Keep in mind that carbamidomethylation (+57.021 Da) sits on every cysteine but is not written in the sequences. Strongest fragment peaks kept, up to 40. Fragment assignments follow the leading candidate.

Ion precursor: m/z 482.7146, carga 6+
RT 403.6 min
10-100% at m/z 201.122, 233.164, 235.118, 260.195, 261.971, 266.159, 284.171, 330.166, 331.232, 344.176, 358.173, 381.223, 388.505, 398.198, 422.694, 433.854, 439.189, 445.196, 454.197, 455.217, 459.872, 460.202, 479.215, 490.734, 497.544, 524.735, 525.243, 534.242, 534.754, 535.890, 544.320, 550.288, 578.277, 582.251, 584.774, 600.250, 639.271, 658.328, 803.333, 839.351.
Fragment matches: 490.734 y9 2+ | 422.694 b7 2+ | 582.251 b10 2+ | 639.271 b11 2+ | 455.217 y8 2+ | 460.202 b12 3+ | 381.223 y3 | 578.277 b5 | 358.173 b6 2+ | 235.118 internal-PH | 584.774 y11 2+ | 658.328 y5 | 525.243 y10-H2O 2+ | 284.171 y2 | 524.735 b9 2+ | 550.288 a5 | 398.198 y6 2+ | 388.505 b10 3+ | 479.215 b4 | 266.159 y2-H2O
Rank 1: HGFHVHEFGDNTQGCTSAGGHYNPHK
Certainty: firm, 99%
Runners-up: none close
Modifications: only the fixed ones; Theoretical neutral mass: 2890.2379 Da; Error: +2.1 ppm; Intensity explained: 64%; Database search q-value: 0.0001; Protein match: Superoxide dismutase [Cu-Zn] (TRIADDRAFT_38351, B3S9R7); Stretches of unproven order: H1-H4, F8-G9, Q13-C15, T16-S17, Y22-N23, H25-K26

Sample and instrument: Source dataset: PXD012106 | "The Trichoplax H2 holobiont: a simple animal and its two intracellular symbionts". The biological source of the sample is Trichoplax sp. H2. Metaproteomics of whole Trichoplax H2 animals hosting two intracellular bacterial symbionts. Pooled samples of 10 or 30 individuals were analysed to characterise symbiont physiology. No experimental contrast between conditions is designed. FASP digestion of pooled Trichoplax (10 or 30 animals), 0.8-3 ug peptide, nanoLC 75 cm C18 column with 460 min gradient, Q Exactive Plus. Experimental condition: material: whole animals. Enzyme: trypsin. The method of fragmentation was HCD.